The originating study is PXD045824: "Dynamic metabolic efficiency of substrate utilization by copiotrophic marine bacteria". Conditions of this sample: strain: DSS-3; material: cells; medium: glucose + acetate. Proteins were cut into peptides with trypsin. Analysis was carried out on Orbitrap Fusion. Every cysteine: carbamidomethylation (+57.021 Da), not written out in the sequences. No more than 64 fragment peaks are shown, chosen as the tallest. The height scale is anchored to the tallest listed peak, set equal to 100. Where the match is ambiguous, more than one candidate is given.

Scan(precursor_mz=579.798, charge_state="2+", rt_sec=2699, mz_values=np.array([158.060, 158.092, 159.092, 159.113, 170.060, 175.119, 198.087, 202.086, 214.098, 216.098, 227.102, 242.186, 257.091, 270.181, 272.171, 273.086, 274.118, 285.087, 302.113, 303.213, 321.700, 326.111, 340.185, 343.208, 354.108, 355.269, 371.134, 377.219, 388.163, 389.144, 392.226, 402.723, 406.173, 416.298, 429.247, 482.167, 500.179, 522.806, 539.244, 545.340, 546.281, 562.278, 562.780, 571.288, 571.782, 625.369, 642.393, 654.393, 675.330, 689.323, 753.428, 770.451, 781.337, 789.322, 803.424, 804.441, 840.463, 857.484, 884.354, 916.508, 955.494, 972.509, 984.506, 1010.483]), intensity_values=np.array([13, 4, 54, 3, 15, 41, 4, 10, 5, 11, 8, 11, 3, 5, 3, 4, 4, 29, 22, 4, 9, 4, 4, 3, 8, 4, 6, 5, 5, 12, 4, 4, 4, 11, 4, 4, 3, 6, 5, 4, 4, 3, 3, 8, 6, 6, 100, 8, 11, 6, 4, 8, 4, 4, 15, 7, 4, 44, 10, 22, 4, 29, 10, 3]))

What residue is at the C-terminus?
The residue is arginine (R).

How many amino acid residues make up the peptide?
9 amino acid residues.

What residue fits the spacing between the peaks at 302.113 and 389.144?
The residue mass of serine (S) is 87.032, which matches the gap of 87.031.

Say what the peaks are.
175.119 = y(1) +R | 303.213 = y(2) +K | 416.298 = y(3) +I | 545.340 = y(4) +E | 642.393 = y(5) +P | 321.700 = y(5)(2+) | 770.451 = y(6) +Q | 857.484 = y(7) +S | 429.247 = y(7)(2+) | 972.509 = y(8) +D | 302.113 = b(2) +WD | 389.144 = b(3) +S | 158.092 = y(1)-17 | 625.369 = y(5)-17 | 753.428 = y(6)-17 | 377.219 = y(6)-17(2+) | 840.463 = y(7)-17 | 371.134 = b(3)-18 | 500.179 = b(4)-17 | 274.118 = a(2) | 571.288 = p-17(2+) | 198.087 = internal-SQ-18 | 216.098 = internal-SQ | 227.102 = internal-PE | 340.185 = internal-PEI | 159.092 = imm(W)

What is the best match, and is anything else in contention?
WDSQPEIKR (prob. 99%)
Likely interfering peptide: LKLKEEIER (2+, m/z 579.35): 242.186 = b(2) | 355.269 = b(3) | 675.330 = y(5) | 803.424 = y(6) | 916.508 = y(7)